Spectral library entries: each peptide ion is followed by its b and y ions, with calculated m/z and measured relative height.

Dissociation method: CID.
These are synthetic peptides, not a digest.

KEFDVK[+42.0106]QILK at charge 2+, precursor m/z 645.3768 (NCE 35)
258.145 5 b2
260.197 11 y2
373.281 8 y3
385.760 1 y6 2+
395.211 2 b6 2+
405.213 8 b3
459.240 6 b7 2+
501.340 21 y4
515.782 6 b8 2+
520.240 38 b4
572.324 3 b9 2+
581.329 2 y9 2+
619.309 13 b5
671.445 40 y5
770.513 61 y6
789.414 11 b6
885.540 32 y7
917.473 14 b7
1030.557 34 b8
1032.609 98 y8
1143.641 45 b9
1161.651 100 y9

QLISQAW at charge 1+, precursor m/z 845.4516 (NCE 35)
276.134 4 y2
355.234 9 b3
404.193 8 y3
442.266 8 b4
491.225 26 y4
570.325 30 b5
604.309 19 y5
641.362 100 b6
717.393 2 y6

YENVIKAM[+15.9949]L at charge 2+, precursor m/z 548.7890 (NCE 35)
279.137 6 y2
293.113 41 b2
350.174 6 y3
402.736 2 y7 2+
407.156 21 b3
409.724 2 b7 2+
467.257 2 y8 2+
478.269 59 y4
483.242 40 b8 2+
506.225 46 b4
591.353 100 y5
619.309 19 b5
690.422 19 y6
747.404 2 b6
804.465 77 y7
818.441 11 b7
933.507 3 y8
965.476 6 b8

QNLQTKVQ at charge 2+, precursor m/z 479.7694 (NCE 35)
147.076 33 y1
243.109 33 b2
246.145 56 y2
302.177 11 y5 2+
356.193 44 b3
358.719 33 y6 2+
374.240 100 y3
406.735 22 b7 2+
415.740 22 y7 2+
475.287 33 y4
585.299 11 b5
603.346 78 y5
713.394 11 b6
716.430 44 y6
812.462 44 b7

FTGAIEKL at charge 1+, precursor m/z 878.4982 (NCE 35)
260.197 5 y2
306.145 8 b3
377.182 35 b4
389.239 24 y3
490.266 34 b5
502.324 21 y4
573.361 15 y5
619.309 62 b6
630.382 29 y6
731.430 11 y7
747.404 100 b7

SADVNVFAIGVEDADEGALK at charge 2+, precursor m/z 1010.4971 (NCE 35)
373.172 1 b4
487.215 1 b5
517.298 3 y5
586.283 8 b6
632.325 3 y6
644.325 2 y13 2+
703.362 5 y7
733.352 5 b7
804.389 8 b8
818.389 12 y8
824.415 2 y16 2+
917.473 30 b9
947.432 24 y9
966.981 1 y19 2+
974.494 7 b10
1046.500 14 y10
1073.563 9 b11
1103.521 100 y11
1202.605 3 b12
1216.606 25 y12
1287.643 22 y13
1317.632 2 b13
1388.669 2 b14
1434.711 34 y14
1503.696 2 b15
1533.780 4 y15
1632.739 1 b16
1647.822 5 y16
1760.797 2 b18
1873.881 1 b19